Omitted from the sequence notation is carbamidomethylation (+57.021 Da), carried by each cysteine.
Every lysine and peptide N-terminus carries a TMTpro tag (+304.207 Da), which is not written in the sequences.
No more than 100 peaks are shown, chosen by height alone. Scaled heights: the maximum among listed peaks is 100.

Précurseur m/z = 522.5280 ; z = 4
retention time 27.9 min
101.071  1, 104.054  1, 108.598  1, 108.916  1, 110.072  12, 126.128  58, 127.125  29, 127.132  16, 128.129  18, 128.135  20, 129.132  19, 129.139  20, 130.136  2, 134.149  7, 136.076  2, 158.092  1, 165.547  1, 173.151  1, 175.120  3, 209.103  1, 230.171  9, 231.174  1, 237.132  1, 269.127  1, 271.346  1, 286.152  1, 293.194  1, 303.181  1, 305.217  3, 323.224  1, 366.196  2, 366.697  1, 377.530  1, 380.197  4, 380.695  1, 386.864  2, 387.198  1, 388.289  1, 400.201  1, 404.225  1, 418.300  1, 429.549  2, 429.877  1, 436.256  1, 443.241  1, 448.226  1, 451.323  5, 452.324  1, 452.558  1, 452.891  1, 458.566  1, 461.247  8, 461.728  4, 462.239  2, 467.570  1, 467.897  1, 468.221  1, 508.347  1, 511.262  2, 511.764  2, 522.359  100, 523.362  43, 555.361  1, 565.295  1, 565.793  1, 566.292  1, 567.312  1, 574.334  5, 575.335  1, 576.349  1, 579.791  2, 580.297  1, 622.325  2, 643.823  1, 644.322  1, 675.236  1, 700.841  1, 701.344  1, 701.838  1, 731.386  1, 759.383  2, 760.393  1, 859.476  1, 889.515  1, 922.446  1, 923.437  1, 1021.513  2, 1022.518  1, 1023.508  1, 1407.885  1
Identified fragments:
y1 +R	175.12
y2 +Q	303.18
y3 +T	404.23
y4 +G	461.25
y5 +L	574.33
b1 +M	436.26
b2 +E	565.30
b3 +G	622.33
b4 +H	759.38
b4(2+)	380.20
b5 +Y	922.45
b5(2+)	461.73
b6 +V	1021.51
b6(2+)	511.26
b7(2+) +H	579.79
b7(3+)	386.86
b9(2+) +AG	643.82
b9(3+)	429.55
b10(2+) +N	700.84
b10(3+)	467.57
y1-NH3	158.09
y2-NH3	286.15
y4-H2O	443.24
a4	731.39
int HA	209.10
int HYV	400.20
imm(Q)	101.07
imm(M)	104.05
imm(H)	110.07
imm(Y)	136.08
cleaved tag	305.22
reporter ion	126.13
reporter ion	127.13
reporter ion	127.13
reporter ion	128.13
reporter ion	128.14
reporter ion	129.13
reporter ion	129.14
reporter ion	130.14
reporter ion	134.15
b4(2+) iso1	380.70
b7(3+) iso1	387.20
b6(2+) iso1	511.76
y5 iso1	575.34
b7(2+) iso1	580.30
b9(2+) iso1	644.32
b10(2+) iso1	701.34
b4 iso1	760.39
b6 iso1	1022.52
Peptide: MEGHYVHAGNILGTQR
Assignment confidence: very strong
Formula: C84[13C]7H144N26[15N]2O26S
Calculated monoisotopic mass: 2086.0703 Da
Precursor error: +6.0 ppm
Share of listed intensity explained: 59%
Bond coverage: 14 of 15
Protein's organism: Mus musculus
Residues the ladder does not order: A8-G9

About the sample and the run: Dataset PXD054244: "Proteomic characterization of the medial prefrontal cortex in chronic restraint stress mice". Sample origin: Mus musculus. Conditions of this sample: material: medial prefrontal cortex. Proteolysis: trypsin. Spectra were acquired on Orbitrap Fusion Lumos.